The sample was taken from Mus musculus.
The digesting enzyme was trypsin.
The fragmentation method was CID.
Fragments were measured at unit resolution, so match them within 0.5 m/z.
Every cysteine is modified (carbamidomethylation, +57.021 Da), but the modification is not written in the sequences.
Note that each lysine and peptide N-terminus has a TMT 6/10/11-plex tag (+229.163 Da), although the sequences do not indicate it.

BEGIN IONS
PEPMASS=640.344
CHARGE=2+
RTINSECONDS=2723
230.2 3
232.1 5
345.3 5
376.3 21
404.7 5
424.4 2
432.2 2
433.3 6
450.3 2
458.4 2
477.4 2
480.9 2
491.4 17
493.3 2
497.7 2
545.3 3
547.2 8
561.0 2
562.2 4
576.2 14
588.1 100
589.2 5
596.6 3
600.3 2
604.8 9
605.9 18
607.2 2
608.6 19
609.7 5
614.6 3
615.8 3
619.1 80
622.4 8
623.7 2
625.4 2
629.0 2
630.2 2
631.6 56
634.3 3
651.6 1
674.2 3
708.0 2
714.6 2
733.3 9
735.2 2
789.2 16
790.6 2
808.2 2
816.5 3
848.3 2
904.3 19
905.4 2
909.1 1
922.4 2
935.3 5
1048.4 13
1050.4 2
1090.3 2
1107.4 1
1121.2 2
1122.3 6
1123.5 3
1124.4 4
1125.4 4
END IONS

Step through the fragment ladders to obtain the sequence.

The 2+ precursor ion, m/z 640.344, has neutral mass 1278.673 Da.

y series | from C-terminus | start H2O + H+ (19.018):
y1 376.3: +357.3 = K(+229.16)
y2 491.4: +115.1 = D
y4 735.2: +243.8 = perhaps D + E, or F + P, or L/I + M, or M(+15.99) + P (order unknown)
y6 935.3: +200.1 = perhaps A + E, or L/I + S, or T + V (order unknown)
MH+ - last y ion: 344.4 = D with the terminal +229.16

b fragments, read from the N-terminus, starting with one proton (1.007):
b? 545.3: +544.3 = perhaps E + W, after taking off the terminal +229.16 (order unknown)
b? 674.2: +128.9 = E
b? 789.2: +115.0 = D
b? 904.3: +115.1 = D
Delta mass, final b ion to full peptide (MH+ minus water): 357.4 = K(+229.16)

That gives D(200.1 Da)EDDK; these steps do not settle the rest.

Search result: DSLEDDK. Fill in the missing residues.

200.1 Da is SL, whose residues add up to 200.116.
Whole peptide: calculated 1278.671 Da, measured 1278.673.

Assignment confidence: firm, 98%
Annotation: y1 +K 376.3; y2 +D 491.4; y4 +ED 735.2; y6 +SL 935.3; b3 +DSL 545.3; b4 +E 674.2; b5 +D 789.2; b6 +D 904.3; y3-H2O 588.1; parent-H2O 2+ 631.6; b6 isotope 905.4